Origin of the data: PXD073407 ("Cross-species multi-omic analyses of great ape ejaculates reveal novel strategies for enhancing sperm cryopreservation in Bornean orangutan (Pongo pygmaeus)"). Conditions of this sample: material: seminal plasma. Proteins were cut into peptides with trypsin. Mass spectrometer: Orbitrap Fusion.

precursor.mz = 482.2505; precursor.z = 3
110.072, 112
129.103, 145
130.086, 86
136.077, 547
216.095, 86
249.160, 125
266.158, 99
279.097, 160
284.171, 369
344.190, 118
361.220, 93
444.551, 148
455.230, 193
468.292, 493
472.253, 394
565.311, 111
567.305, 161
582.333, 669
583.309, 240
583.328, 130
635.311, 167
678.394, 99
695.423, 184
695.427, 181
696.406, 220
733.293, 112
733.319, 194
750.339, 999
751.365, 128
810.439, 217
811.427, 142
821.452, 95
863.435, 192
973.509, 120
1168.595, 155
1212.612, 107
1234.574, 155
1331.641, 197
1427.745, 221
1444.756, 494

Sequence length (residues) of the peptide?
12 residues.

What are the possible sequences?
KSQQYDLNALHK
Certainty: near certain, 99%

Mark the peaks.
- 750.339: b6+
- 582.333: y5+
- 136.077: Y immonium
- 1444.756: precursor+
- 468.292: y4+
- 472.253: b4+
- 284.171: y2+
- 810.439: y7+
- 733.319: b6-NH3+
- 455.230: b4-NH3+
- 863.435: b7+
- 695.423: y6+
- 635.311: b5+
- 279.097: int(YD)
- 129.103: y1-H2O+
- 973.509: y8+
- 344.190: b3+
- 110.072: H immonium
- 565.311: y5-NH3+
- 1212.612: y10-NH3+
- 678.394: y6-NH3+
- 266.158: y2-H2O+
- 216.095: int(SQ)
- 130.086: y1-NH3+

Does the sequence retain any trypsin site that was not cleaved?
Total missed: 1 (after K1).

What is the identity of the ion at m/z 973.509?
The ion y8+ gives the peak at m/z 973.509; it corresponds to the last 8 residues (YDLNALHK), charge 1+.